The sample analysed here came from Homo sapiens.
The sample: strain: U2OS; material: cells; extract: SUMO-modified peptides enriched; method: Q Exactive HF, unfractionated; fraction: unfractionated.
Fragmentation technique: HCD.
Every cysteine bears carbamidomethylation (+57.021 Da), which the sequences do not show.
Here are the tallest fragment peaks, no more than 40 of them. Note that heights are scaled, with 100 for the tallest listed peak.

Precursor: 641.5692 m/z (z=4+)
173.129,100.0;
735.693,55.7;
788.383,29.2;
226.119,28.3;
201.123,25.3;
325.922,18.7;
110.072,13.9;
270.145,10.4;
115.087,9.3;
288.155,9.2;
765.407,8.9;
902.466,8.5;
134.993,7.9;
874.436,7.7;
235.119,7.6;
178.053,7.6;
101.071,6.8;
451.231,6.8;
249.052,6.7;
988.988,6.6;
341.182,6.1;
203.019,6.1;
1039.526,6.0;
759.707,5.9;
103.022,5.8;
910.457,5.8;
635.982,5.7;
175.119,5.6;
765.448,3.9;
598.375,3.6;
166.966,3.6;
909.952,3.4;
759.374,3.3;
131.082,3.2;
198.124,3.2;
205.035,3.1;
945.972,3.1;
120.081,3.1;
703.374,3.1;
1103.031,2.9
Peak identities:
175.12 → y1 +R
703.37 → y6
902.47 → y8 +AQ
1039.53 → y9 +H
874.44 → y15^2
909.95 → y16^2 +A
988.99 → y18^2 +SA
1103.03 → y20^2 +PM
735.69 → y20^3
759.37 → y21^3 +A
788.38 → y22^3 +S
201.12 → b2 +SL
288.16 → b3 +S
270.15 → b3-H2O
341.18 → b4-H2O
173.13 → a2
101.07 → imm. Q
110.07 → imm. H
759.71 → y21^3 isotope
910.46 → y16^2 isotope
Possible sequences:
#1 SLSAPMSAAHQLQAMHAQSAELQR 90%
Modified residues: none | Elemental formula: C106H175N35O35S2 | Monoisotopic mass: 2562.2431 Da | Precursor mass error: +1.8 ppm | Intensity explained: 68% | Bond coverage: 10 of 23 | Source protein: Atrophin-1 (ATN1, P54259) | Position in protein: 1129-1152 | Organism: Homo sapiens | Order not fixed by the main ion series: S1-L2, P5-M6, S7-A8, H10-M15, A17-Q18, S19-Q23